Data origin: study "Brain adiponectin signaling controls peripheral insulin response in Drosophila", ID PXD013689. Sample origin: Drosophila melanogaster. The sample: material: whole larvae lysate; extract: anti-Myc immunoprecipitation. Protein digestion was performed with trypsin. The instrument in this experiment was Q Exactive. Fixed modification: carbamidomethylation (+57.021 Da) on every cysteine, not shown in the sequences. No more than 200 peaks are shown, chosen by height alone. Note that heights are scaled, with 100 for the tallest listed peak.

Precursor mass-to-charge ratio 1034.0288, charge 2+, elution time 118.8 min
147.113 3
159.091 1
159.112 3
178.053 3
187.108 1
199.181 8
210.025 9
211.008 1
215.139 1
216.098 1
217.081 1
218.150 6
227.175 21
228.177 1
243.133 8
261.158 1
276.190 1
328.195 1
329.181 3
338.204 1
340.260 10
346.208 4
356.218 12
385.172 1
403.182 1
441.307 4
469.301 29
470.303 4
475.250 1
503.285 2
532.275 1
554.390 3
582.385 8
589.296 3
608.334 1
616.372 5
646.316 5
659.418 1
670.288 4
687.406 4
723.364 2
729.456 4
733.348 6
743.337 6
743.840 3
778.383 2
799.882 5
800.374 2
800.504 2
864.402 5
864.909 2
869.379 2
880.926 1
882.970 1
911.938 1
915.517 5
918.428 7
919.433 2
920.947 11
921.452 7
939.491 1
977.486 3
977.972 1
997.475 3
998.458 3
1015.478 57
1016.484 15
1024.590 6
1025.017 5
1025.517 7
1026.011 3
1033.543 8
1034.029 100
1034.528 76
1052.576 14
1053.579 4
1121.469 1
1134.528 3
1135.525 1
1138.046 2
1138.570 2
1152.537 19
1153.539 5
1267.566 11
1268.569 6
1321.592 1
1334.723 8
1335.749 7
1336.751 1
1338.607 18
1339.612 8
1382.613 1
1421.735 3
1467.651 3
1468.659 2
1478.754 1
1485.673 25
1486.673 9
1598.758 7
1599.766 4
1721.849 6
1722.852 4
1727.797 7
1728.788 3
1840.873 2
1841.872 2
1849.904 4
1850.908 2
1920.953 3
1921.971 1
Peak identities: none made
Suggested sequence: no confident match